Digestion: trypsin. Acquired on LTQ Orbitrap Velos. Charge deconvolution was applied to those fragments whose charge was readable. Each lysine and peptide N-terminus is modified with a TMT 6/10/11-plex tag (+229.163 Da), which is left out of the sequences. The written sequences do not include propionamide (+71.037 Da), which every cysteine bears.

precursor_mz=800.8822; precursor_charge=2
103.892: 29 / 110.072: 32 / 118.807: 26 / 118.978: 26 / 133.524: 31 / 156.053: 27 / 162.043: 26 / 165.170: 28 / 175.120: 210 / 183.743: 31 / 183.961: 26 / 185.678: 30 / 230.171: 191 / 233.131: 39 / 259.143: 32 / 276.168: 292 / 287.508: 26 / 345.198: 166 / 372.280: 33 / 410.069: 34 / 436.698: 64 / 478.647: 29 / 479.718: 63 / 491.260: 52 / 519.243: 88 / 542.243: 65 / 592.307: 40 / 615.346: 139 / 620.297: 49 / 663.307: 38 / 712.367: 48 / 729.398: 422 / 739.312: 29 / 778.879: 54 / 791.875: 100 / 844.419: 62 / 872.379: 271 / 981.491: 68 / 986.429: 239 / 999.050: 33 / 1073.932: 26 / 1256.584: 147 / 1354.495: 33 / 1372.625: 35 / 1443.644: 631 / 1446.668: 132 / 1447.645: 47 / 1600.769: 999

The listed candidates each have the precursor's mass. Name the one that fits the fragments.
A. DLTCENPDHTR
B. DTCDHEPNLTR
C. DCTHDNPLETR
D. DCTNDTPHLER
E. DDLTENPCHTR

DCTHDNPLETR, labeled C. Tally of matched b and y ions: 5 for A, 10 for B, 15 for C, 6 for D and 5 for E.

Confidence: 99%
Annotated peaks:
175.12,y1
276.17,y2
615.35,y5
729.40,y6
844.42,y7
981.49,y8
1256.58,y10
345.20,b1
519.24,b2
620.30,b3
872.38,b5
436.70,b5++
986.43,b6
542.24,b7++
663.31,b9++
259.14,y2-NH3
712.37,y6-NH3
491.26,a2
592.31,a3
791.88,p-H2O++
1600.77,p
110.07,imm H
230.17,tag ion